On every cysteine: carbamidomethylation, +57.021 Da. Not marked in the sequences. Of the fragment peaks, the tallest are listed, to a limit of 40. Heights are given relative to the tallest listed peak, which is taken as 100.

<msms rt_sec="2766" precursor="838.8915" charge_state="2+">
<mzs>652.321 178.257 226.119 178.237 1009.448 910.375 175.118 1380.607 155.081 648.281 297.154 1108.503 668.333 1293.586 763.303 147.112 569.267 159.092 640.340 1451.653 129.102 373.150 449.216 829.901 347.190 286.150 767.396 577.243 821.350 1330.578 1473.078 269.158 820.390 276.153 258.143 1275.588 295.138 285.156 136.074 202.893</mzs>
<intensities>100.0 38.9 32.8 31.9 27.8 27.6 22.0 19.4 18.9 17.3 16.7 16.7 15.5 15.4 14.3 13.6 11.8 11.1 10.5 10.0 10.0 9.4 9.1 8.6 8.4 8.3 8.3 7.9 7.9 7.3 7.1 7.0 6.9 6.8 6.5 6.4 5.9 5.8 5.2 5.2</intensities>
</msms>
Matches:
1. PGAASGQVVFDADDAEK: firm, 99%
Mods: none; Elemental formula: C71H109N19O28; Calculated mass: 1675.7689 Da; Precursor mass error: -0.3 ppm; Cleavages seen: 13 of 16; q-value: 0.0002; Precursor neutral mass: 1675.768 Da; Residues whose order the peaks leave open: P1-G2, G6-Q7
Assigned peaks: b3 (226.119), y9 (1009.448), y8 (910.375), y13 (1380.607), b2 (155.081), y6 (648.281), b4 (297.154), y10 (1108.503), b8 (668.333), y12 (1293.586), y7 (763.303), y1 (147.112), b7 (569.267), a8 (640.340), y14 (1451.653), y1-18 (129.102), y3 (347.190), b9 (767.396), y5 (577.243), b14 (1330.578), a4 (269.158), y2 (276.153), y2-18 (258.143), y12-18 (1275.588), internal-GQV (285.156)

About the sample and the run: The sample material stems from Moorella thermoacetica ATCC 39073. Experimental condition: strain: ATCC 39073. Enzymatic digestion was performed using trypsin. How were the spectra acquired? On Orbitrap Fusion Lumos, using HCD.